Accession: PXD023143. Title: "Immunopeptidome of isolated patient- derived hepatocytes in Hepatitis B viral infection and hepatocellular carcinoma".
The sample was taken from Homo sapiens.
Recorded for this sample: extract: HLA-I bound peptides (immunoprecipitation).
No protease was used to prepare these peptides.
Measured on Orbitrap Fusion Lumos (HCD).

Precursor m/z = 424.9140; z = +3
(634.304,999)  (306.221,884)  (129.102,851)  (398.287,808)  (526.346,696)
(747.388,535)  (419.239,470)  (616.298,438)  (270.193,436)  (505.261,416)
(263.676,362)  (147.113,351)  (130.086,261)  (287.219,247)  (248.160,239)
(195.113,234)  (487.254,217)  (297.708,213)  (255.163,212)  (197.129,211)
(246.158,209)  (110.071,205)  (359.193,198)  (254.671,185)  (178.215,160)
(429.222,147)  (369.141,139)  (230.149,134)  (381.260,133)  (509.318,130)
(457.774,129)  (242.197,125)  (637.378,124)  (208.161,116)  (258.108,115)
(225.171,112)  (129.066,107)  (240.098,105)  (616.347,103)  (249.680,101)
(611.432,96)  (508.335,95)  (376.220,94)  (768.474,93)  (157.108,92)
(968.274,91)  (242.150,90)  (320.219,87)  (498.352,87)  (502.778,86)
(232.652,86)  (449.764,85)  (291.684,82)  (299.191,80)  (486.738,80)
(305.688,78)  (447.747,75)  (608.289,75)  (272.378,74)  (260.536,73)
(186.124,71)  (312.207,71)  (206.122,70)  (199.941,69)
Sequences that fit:
* RLKQIEEQTK | high, 99%
Calculated monoisotopic mass: 1271.7197 Da; Mass error: +0.3 ppm; Share of listed intensity explained: 66%; From protein: Moesin (MSN, P26038); Residues: 350-359; Stretches of unproven order: R1-L2
Peaks accounted for: 129.102: y1-18 | 130.086: y1-17 | 147.113: y1 | 230.149: y2-18 | 240.098: EQ-18 internal | 242.150: QI internal | 242.197: a2 | 248.160: y2 | 254.671: b4-18(2+) | 255.163: b4-17(2+) | 258.108: EQ internal | 263.676: b4(2+) | 270.193: b2 | 320.219: b5(2+) | 359.193: y3-17 | 376.220: y3 | 381.260: b3-17 | 398.287: b3 | 419.239: p-17(3+) | 429.222: y7-18(2+) | 487.254: y4-18 | 498.352: a4 | 505.261: y4 | 508.335: b4-18 | 509.318: b4-17 | 526.346: b4 | 616.298: y5-18 | 634.304: y5 | 747.388: y6 | 768.474: b6